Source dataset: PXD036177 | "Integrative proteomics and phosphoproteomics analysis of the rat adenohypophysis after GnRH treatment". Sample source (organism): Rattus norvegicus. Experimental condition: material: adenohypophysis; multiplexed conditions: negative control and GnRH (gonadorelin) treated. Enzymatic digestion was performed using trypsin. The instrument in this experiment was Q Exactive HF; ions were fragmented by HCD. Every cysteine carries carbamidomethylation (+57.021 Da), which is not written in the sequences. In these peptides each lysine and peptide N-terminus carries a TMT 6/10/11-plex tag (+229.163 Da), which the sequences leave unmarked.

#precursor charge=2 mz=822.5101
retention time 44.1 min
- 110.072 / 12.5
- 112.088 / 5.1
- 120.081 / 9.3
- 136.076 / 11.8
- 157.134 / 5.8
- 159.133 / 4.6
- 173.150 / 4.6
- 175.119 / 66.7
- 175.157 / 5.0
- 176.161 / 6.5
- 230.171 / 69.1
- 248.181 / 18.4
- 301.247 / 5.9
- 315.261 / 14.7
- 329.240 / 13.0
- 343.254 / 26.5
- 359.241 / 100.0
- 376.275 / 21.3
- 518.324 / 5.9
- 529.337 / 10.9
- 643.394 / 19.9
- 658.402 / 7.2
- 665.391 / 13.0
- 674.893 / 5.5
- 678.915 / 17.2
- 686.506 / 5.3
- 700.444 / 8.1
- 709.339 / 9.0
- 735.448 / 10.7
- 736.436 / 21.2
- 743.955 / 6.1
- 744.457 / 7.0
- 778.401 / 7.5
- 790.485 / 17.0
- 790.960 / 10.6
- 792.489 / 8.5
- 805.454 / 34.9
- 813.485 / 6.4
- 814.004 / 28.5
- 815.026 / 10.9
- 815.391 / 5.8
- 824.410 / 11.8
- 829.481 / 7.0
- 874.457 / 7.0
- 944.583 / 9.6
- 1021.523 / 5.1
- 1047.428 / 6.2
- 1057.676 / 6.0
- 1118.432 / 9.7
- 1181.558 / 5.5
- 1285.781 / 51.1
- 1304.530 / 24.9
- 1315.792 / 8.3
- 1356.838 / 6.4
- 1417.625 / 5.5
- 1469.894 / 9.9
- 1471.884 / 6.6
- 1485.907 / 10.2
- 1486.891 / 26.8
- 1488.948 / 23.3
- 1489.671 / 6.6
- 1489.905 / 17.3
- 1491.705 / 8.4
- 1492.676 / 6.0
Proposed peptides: {"VKEEIIDAIR": 0.99}
Mods: only the fixed ones | Monoisotopic mass: 1643.0024 Da | Bond coverage: 8 of 9 | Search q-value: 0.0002 | Stretches of unproven order: I6-D7
Ions assigned:
- 110.072 / 12.5 [?]
- 112.088 / 5.1 [imm(R-NH3)]
- 120.081 / 9.3 [?]
- 136.076 / 11.8 [?]
- 157.134 / 5.8 [?]
- 159.133 / 4.6 [?]
- 173.150 / 4.6 [?]
- 175.119 / 66.7 [y1+]
- 175.157 / 5.0 [?]
- 176.161 / 6.5 [?]
- 230.171 / 69.1 [intact tag]
- 248.181 / 18.4 [?]
- 301.247 / 5.9 [a1+]
- 315.261 / 14.7 [?]
- 329.240 / 13.0 [b1+]
- 343.254 / 26.5 [?]
- 359.241 / 100.0 [y3+]
- 376.275 / 21.3 [?]
- 518.324 / 5.9 [?]
- 529.337 / 10.9 [b5++]
- 643.394 / 19.9 [b7++]
- 658.402 / 7.2 [y9++]
- 665.391 / 13.0 [?]
- 674.893 / 5.5 [?]
- 678.915 / 17.2 [b8++]
- 686.506 / 5.3 [b2+]
- 700.444 / 8.1 [y6+]
- 709.339 / 9.0 [?]
- 735.448 / 10.7 [b9++]
- 736.436 / 21.2 [?]
- 743.955 / 6.1 [?]
- 744.457 / 7.0 [?]
- 778.401 / 7.5 [?]
- 790.485 / 17.0 [?]
- 790.960 / 10.6 [?]
- 792.489 / 8.5 [?]
- 805.454 / 34.9 [?]
- 813.485 / 6.4 [?]
- 814.004 / 28.5 [p-NH3++]
- 815.026 / 10.9 [?]
- 815.391 / 5.8 [?]
- 824.410 / 11.8 [?]
- 829.481 / 7.0 [y7+]
- 874.457 / 7.0 [?]
- 944.583 / 9.6 [b4+]
- 1021.523 / 5.1 [?]
- 1047.428 / 6.2 [?]
- 1057.676 / 6.0 [b5+]
- 1118.432 / 9.7 [?]
- 1181.558 / 5.5 [?]
- 1285.781 / 51.1 [b7+]
- 1304.530 / 24.9 [?]
- 1315.792 / 8.3 [y9+]
- 1356.838 / 6.4 [b8+]
- 1417.625 / 5.5 [?]
- 1469.894 / 9.9 [b9+]
- 1471.884 / 6.6 [?]
- 1485.907 / 10.2 [?]
- 1486.891 / 26.8 [?]
- 1488.948 / 23.3 [?]
- 1489.671 / 6.6 [?]
- 1489.905 / 17.3 [?]
- 1491.705 / 8.4 [?]
- 1492.676 / 6.0 [?]